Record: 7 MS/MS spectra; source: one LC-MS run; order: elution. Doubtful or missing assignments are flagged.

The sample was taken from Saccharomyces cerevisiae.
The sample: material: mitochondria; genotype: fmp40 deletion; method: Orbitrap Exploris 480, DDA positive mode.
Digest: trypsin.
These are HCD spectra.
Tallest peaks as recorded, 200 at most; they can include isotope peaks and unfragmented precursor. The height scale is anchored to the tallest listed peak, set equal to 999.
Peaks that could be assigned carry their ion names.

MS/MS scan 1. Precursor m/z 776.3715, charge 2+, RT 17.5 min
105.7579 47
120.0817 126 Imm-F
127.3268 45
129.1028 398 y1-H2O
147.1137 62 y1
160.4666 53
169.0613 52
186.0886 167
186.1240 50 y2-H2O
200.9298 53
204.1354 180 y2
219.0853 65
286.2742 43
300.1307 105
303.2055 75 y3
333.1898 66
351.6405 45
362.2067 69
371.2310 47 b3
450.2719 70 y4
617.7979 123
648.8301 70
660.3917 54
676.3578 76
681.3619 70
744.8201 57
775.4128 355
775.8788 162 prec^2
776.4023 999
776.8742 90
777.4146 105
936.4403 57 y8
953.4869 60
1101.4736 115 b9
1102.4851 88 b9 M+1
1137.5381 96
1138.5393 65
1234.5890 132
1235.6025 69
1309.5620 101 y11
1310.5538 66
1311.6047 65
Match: KIEEDQDQDFVGK as its M+1 isotope (prob. 99%)
Theoretical neutral mass: 1549.7260 Da | Backbone bonds with an ion: 7 of 12 | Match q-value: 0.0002 | Taxon: Saccharomyces cerevisiae | Stretches of unproven order: K1-I2, E4-D5, Q6-D9

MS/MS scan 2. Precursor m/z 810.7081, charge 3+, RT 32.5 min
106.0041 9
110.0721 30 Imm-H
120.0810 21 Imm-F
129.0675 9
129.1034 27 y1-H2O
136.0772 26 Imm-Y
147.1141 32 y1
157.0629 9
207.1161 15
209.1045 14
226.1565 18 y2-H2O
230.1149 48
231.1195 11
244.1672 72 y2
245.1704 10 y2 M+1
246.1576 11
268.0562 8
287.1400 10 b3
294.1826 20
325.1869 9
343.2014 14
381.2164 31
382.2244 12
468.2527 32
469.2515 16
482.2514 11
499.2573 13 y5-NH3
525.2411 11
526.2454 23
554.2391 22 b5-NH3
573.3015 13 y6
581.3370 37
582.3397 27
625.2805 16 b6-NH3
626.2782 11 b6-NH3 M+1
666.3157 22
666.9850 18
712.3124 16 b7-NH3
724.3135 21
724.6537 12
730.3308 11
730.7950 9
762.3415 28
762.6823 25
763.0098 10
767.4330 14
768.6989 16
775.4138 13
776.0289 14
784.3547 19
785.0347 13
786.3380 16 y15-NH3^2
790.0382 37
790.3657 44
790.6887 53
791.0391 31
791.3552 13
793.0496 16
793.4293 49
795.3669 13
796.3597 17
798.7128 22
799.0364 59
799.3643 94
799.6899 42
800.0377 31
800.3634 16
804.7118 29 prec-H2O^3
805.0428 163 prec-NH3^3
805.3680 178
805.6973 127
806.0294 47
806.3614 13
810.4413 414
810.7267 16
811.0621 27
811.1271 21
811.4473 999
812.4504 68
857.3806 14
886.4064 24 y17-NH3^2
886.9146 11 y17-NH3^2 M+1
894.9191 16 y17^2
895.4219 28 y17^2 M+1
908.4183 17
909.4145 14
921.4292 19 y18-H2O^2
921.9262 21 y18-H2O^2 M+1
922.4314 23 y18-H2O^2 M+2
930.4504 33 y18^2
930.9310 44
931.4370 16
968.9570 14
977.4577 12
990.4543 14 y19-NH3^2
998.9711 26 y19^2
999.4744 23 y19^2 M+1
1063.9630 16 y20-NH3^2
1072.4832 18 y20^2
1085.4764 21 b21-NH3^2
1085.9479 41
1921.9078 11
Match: QGTFHASISQEYGTNVVGGTNPK + a calcium ion in place of two protons (+37.947 Da) (site open) (prob. 40%)

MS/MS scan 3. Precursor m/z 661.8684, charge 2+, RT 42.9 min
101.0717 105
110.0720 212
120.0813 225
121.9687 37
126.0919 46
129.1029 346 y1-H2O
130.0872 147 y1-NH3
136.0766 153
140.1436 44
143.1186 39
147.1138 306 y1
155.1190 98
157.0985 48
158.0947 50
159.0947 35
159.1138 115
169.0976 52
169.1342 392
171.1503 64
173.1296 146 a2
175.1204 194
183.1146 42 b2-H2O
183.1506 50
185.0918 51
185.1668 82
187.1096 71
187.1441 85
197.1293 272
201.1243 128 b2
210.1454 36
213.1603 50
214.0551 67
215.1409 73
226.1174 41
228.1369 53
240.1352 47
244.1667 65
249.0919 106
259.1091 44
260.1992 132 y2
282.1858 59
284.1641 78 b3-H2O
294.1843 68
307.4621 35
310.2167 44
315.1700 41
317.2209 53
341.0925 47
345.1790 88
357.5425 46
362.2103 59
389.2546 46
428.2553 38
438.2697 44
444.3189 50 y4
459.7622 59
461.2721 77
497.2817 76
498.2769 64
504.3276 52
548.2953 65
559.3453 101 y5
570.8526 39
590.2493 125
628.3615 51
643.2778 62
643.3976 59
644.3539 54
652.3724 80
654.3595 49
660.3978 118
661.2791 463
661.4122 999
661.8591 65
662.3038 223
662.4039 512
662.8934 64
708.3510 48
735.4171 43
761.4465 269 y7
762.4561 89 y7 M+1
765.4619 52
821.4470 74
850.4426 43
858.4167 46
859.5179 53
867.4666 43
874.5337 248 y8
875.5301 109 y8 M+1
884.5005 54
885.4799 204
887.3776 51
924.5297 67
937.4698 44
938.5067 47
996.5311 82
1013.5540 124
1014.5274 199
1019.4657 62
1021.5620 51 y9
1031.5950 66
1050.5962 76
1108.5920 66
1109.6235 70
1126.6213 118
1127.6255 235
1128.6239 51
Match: LSTM[Oxidation]LTTN[Deamidated]AILK (prob. 99%)
Theoretical neutral mass: 1321.7163 Da | Backbone bonds with an ion: 8 of 11 | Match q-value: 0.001 | Taxon: Saccharomyces cerevisiae | Stretches of unproven order: L1-S2, A9-I10

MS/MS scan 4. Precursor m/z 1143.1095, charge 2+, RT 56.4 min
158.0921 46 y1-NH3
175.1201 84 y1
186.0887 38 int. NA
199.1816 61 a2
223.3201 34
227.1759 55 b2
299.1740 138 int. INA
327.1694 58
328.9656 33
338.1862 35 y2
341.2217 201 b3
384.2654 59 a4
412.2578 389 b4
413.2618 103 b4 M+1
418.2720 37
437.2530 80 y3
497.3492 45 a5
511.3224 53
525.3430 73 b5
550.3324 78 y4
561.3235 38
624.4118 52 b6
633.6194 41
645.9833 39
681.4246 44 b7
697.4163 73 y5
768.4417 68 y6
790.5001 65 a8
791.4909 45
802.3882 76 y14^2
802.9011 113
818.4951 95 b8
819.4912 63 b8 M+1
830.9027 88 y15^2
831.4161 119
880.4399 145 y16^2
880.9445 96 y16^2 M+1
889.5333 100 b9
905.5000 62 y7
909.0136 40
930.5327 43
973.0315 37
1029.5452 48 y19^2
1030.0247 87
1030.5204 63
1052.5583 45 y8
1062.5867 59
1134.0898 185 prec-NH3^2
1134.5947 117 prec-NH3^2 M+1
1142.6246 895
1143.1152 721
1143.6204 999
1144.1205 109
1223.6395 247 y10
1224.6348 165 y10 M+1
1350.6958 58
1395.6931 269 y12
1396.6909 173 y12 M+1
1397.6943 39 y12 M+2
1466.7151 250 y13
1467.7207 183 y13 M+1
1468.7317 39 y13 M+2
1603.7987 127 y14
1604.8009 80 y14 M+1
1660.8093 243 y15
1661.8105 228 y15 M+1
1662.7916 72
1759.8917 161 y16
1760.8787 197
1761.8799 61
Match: LINAIVGHAGDGNFHAFIVYR as its M+1 isotope (prob. 99%)
Theoretical neutral mass: 2283.1913 Da | Backbone bonds with an ion: 17 of 20 | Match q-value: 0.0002 | Taxon: Saccharomyces cerevisiae | Stretches of unproven order: G10-D11, G12-N13

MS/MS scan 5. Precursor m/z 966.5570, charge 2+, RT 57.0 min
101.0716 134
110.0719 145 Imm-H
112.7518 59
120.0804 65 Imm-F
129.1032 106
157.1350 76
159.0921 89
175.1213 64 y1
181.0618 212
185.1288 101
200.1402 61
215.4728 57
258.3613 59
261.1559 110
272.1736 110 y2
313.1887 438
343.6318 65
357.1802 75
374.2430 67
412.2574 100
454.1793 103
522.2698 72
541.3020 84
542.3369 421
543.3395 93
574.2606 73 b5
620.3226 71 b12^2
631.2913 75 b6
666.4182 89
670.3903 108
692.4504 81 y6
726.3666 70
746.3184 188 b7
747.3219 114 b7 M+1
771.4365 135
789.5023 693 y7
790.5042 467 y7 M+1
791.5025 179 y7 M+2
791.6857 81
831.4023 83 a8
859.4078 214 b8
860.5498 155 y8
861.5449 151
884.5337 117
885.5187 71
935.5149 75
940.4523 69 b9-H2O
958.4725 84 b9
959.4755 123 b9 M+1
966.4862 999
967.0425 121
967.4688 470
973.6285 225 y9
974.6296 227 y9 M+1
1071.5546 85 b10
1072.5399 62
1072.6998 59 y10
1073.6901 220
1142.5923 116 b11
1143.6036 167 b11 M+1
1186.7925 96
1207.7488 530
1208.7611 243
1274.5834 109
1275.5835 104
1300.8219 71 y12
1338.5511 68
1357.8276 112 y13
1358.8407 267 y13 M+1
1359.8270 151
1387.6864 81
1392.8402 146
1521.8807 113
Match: FSTTHGDIVLAPPPIIPR as its M+1 isotope (prob. 90%)
Theoretical neutral mass: 1930.0676 Da | Backbone bonds with an ion: 10 of 17 | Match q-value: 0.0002 | Taxon: Saccharomyces cerevisiae | Stretches of unproven order: F1-H5, P13-I16

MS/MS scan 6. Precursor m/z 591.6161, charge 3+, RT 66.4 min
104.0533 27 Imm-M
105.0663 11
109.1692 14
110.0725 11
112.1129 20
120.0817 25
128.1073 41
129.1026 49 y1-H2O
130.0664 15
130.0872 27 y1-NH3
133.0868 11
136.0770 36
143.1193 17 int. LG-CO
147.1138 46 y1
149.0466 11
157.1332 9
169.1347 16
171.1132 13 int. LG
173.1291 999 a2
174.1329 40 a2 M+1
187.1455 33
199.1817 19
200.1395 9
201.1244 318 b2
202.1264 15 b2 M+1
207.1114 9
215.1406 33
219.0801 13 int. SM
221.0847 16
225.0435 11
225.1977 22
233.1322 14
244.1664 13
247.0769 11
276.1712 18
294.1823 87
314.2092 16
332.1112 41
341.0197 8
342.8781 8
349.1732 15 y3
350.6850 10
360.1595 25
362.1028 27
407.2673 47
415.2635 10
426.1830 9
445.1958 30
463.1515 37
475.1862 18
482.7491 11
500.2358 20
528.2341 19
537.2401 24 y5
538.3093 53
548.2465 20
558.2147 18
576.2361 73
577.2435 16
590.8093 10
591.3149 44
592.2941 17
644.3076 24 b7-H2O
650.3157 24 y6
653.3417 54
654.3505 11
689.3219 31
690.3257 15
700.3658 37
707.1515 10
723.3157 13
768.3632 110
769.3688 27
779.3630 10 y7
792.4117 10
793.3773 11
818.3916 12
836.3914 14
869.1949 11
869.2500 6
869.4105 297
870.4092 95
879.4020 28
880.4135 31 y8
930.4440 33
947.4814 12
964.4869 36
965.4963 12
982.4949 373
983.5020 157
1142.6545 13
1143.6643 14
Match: VTSMATAMVTELGMSDK as its M+1 isotope (prob. 90%)
Theoretical neutral mass: 1770.8202 Da | Backbone bonds with an ion: 7 of 16 | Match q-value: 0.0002 | Taxon: Saccharomyces cerevisiae | Stretches of unproven order: V1-T2, S3-V9, G13-M14, S15-D16

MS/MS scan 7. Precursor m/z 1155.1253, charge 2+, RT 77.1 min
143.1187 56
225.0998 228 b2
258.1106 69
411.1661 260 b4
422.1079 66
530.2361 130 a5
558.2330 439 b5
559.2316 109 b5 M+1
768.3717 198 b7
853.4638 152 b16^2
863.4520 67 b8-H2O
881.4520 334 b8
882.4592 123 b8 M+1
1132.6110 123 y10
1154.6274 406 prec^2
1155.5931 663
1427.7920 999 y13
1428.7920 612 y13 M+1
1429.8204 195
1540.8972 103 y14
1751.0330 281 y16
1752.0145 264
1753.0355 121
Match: SHGEFPLIPVVLQNSSELSVR as its M+1 isotope (prob. 90%)
Theoretical neutral mass: 2307.2223 Da | Backbone bonds with an ion: 7 of 20 | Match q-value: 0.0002 | Taxon: Saccharomyces cerevisiae | Stretches of unproven order: S1-H2, G3-E4, P6-L7, P9-V11, L12-S16, E17-R21